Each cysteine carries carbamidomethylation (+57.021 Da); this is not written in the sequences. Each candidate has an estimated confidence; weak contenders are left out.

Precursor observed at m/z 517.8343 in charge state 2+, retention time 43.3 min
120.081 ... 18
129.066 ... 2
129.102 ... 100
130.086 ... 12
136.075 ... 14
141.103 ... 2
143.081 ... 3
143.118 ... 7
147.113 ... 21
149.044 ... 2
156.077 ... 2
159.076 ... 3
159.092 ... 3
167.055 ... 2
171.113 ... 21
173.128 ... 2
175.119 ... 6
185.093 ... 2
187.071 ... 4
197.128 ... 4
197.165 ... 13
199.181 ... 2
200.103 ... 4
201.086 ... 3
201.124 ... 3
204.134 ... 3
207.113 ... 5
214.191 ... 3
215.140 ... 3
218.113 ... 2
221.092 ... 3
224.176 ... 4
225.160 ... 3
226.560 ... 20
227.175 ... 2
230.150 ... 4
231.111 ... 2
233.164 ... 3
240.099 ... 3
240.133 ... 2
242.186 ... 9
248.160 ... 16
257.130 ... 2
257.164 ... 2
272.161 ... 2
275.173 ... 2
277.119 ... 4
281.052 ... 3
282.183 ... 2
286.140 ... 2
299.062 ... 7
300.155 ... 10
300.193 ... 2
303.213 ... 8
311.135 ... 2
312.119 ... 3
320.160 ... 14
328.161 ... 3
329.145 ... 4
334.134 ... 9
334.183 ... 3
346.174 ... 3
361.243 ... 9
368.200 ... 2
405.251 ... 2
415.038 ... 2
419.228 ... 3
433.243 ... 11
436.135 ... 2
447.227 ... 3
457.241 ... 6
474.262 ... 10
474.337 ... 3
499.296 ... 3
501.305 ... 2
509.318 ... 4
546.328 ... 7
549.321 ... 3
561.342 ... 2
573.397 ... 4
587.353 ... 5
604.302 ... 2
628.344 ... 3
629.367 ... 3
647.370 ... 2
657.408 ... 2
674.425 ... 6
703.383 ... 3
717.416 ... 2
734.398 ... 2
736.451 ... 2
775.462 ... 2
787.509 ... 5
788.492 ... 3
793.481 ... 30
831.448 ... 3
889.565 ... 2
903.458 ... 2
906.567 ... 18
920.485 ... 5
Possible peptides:
* KIGYVLLTK | 99%
Calculated mass: 1033.6536 Da
Precursor mass error: +0.5 ppm
Matched intensity: 48%
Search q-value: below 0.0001
Species: Fervidobacterium pennivorans
Residues the ladder does not order: none
Identified fragments: y1-18 at 129.102, y1-17 at 130.086, imm. Y at 136.075, y1 at 147.113, a2 at 214.191, b2-18 at 224.176, b2-17 at 225.160, y2-18 at 230.150, b2 at 242.186, y2 at 248.160, b3-17 at 282.183, int. GYV at 320.160, y3 at 361.243, int. IGYV at 433.243, p-17^2 at 509.318, b5 at 561.342, y5 at 573.397, b6 at 674.425, y6 at 736.451, y7-18 at 775.462, b7 at 787.509, y7 at 793.481, y8 at 906.567

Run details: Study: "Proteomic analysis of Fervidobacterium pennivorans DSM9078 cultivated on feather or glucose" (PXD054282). This sample is of Fervidobacterium pennivorans DSM 9078 origin. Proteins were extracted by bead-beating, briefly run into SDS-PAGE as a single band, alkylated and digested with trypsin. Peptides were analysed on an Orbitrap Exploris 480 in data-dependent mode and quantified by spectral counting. Sample conditions: strain: DSM 9078; genome: CP003260. Protein cleavage by trypsin. Instrument of acquisition: Orbitrap Exploris 480.